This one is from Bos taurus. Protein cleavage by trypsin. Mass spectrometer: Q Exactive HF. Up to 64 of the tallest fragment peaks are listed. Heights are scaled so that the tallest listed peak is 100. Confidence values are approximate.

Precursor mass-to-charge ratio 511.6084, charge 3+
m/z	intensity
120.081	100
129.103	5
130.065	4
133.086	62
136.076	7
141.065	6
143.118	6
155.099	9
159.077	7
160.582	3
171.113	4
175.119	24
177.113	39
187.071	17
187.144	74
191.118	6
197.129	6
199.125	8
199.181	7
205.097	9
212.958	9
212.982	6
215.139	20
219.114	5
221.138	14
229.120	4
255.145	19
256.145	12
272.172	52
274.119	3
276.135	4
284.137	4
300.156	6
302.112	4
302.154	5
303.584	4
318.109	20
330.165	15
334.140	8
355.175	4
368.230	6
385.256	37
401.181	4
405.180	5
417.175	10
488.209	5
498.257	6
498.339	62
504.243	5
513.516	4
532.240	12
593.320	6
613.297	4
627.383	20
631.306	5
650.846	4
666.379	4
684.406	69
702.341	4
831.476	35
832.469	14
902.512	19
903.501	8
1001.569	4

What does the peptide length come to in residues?
Its length is 13 residues.

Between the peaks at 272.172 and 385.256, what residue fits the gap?
The peaks are 113.084 apart, matching leucine or isoleucine (L/I) with residue mass 113.084.

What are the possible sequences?
TIDW(+15.99)VAFGEIIPR - 90%

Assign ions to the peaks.
120.08 F immonium, 143.12 VA-CO internal, 159.08 GE-CO internal, 171.11 VA internal, 175.12 y1, 187.07 GE internal, 187.14 a2, 191.12 AF-CO internal, 197.13 b2-H2O, 205.10 FG internal, 215.14 b2, 219.11 AF internal, 229.12 ID internal, 255.15 y2-NH3, 272.17 y2, 276.14 AFG internal, 300.16 GEI internal, 318.11 DW(+15.99) internal, 330.17 b3, 334.14 FGE internal, 368.23 y3-NH3, 385.26 y3, 405.18 AFGE internal, 417.18 DW(+15.99)V internal, 498.34 y4, 504.24 a4, 532.24 b4, 593.32 y10-H2O 2+, 613.30 b5-H2O, 627.38 y5, 631.31 b5, 650.85 y11-H2O 2+, 684.41 y6, 702.34 b6, 831.48 y7, 902.51 y8, 1001.57 y9

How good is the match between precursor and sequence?
Using the theoretical m/z of 511.6084, one obtains an error of -0.1 ppm.

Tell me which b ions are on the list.
b2, b3, b4, b5 and b6.

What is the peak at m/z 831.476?
The peak at m/z 831.476 is assigned to y7, which represents the last 7 residues (FGEIIPR), charge 1+.

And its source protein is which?
ATP synthase peripheral stalk subunit d, mitochondrial (ATP5PD, P13620), residues 10 to 22 (other genes whose proteins hold it: 1).